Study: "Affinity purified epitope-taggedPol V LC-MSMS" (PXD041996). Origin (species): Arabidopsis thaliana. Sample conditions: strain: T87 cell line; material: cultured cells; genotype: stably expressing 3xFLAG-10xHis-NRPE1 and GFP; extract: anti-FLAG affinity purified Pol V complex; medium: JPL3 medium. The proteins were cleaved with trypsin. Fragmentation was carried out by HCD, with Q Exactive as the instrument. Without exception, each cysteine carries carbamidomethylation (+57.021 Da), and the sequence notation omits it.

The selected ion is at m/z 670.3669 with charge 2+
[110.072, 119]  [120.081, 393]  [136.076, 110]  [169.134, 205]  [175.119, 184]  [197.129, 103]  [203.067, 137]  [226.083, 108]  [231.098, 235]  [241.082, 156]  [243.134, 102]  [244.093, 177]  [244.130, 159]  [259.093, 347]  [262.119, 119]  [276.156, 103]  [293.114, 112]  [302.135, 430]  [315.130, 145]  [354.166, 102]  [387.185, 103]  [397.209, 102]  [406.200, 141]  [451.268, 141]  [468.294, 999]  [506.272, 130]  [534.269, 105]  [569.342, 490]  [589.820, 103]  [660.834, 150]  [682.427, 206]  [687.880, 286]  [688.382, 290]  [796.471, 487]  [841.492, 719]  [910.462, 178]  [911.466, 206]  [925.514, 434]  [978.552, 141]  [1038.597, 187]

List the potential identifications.
SDVLENLTPPVR
Reliability: confident, 99%

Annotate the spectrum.
468.294 y4
569.342 y5
796.471 y7
925.514 y8
302.135 b3
682.427 y6
169.134 int PV-CO
1038.597 y9
175.119 y1
244.093 int EN
451.268 y4-NH3
203.067 b2
226.083 int EN-H2O
197.129 int PV
397.209 b4-H2O
243.134 int LE

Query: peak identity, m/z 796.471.
The signal at m/z 796.471 corresponds to y7, namely the last 7 residues (NLTPPVR), charge 1+.